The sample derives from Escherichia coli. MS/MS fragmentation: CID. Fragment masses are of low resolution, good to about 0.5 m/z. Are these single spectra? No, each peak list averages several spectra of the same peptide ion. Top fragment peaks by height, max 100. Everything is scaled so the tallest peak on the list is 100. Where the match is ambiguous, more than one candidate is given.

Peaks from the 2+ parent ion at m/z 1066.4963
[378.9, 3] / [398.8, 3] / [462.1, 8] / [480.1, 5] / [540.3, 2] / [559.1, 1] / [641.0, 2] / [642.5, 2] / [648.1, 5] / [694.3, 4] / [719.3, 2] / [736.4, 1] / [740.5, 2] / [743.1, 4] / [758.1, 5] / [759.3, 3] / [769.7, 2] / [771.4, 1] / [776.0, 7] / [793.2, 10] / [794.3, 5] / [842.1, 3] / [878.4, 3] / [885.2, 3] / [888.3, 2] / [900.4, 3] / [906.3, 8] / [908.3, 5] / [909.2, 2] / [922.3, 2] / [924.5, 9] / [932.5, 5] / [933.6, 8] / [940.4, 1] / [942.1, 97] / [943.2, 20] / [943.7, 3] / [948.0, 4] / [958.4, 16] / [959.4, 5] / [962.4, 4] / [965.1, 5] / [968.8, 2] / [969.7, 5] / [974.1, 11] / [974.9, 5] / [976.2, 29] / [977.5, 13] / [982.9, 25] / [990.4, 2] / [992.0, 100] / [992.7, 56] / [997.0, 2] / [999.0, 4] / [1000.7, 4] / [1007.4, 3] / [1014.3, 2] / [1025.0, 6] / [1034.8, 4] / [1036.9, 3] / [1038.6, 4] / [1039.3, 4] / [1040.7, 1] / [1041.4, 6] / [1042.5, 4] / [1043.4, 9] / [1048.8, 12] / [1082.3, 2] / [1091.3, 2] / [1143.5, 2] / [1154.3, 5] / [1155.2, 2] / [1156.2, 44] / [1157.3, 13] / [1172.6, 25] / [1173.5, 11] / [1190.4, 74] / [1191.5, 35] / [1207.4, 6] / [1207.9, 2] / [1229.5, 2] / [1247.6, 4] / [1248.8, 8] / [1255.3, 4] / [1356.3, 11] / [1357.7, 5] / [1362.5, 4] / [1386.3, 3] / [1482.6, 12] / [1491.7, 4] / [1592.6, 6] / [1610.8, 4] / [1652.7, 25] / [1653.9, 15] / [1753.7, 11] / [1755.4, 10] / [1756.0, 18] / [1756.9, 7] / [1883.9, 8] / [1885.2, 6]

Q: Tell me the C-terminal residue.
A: Methionine [M].

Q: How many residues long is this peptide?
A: A total of 20 residues.

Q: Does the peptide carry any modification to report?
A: No, none to report.

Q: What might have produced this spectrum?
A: GGTYTPAQTVTLGDETYQVM, probability 0.99

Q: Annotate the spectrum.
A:
641.0  y5
885.2  y7
942.1  y8
1156.2  y10
1255.3  y11
1356.3  y12
1652.7  y15
1753.7  y16
378.9  b4
480.1  b5
648.1  b7
776.0  b8
976.2  b10
1190.4  b12
1362.5  b14
1592.6  b16
1755.4  b17
462.1  b5-H2O
559.1  b6-H2O
758.1  b8-H2O
958.4  b10-H2O
1229.5  b13-H2O
943.2  y8 iso1
959.4  b10-H2O iso1
1157.3  y10 iso1
1191.5  b12 iso1

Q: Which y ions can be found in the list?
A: y5, y7, y8, y10, y11, y12, y15 and y16.

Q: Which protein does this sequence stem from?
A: Inhibitor of vertebrate lysozyme (ivy, P0AD59), residues 63 to 82.

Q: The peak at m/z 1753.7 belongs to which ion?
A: Ion: y16. m/z: 1753.7. Corresponds to the last 16 residues (TPAQTVTLGDETYQVM), charge 1+.

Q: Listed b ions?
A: b4, b5, b7, b8, b10, b12, b14, b16 and b17.